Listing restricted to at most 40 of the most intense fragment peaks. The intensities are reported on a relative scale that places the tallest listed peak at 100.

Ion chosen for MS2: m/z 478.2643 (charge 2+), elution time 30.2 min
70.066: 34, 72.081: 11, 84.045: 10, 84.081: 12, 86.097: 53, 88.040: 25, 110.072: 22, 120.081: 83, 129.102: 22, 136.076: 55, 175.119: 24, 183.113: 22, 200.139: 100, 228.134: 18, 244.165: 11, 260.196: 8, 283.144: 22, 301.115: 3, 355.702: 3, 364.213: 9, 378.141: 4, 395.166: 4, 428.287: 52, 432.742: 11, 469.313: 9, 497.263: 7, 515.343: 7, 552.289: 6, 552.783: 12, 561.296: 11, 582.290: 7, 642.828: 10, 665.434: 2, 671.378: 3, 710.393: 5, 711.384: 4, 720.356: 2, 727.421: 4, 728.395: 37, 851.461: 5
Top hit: NLGQDPALK (confidence 98%)
Mods: none
Chemical formula: C41H70N12O14
Backbone bonds with an ion: 4 of 8
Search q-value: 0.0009
Source protein: SKA complex subunit 1 (Ska1, Q9CPV1)
Position in protein: 27-35
Organism: Mus musculus
Precursor neutral mass: 954.514 Da
Ion assignments:
70.066: 34 [P immonium], 72.081: 11 [?], 84.045: 10 [Q-NH3 immonium], 84.081: 12 [K-NH3 immonium], 86.097: 53 [L/I immonium], 88.040: 25 [D immonium], 110.072: 22 [?], 120.081: 83 [?], 129.102: 22 [y(1)-H2O], 136.076: 55 [?], 175.119: 24 [?], 183.113: 22 [?], 200.139: 100 [a(2)], 228.134: 18 [b(2)], 244.165: 11 [?], 260.196: 8 [y(2)], 283.144: 22 [?], 301.115: 3 [internal GQD], 355.702: 3 [?], 364.213: 9 [?], 378.141: 4 [?], 395.166: 4 [?], 428.287: 52 [y(4)], 432.742: 11 [?], 469.313: 9 [?], 497.263: 7 [?], 515.343: 7 [?], 552.289: 6 [?], 552.783: 12 [?], 561.296: 11 [?], 582.290: 7 [?], 642.828: 10 [?], 665.434: 2 [?], 671.378: 3 [y(6)], 710.393: 5 [?], 711.384: 4 [?], 720.356: 2 [?], 727.421: 4 [?], 728.395: 37 [y(7)], 851.461: 5 [?]

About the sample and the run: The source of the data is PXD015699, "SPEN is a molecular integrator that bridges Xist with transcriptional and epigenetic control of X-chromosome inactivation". The biological material was derived from Mus musculus. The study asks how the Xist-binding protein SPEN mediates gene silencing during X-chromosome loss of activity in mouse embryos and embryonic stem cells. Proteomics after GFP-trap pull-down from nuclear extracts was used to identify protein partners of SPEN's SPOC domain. Experimental condition: material: nuclear extract; extract: GFP-trap immunoprecipitate. Proteolytic enzyme: trypsin. MS instrument: Q Exactive HF-X | fragmentation: HCD.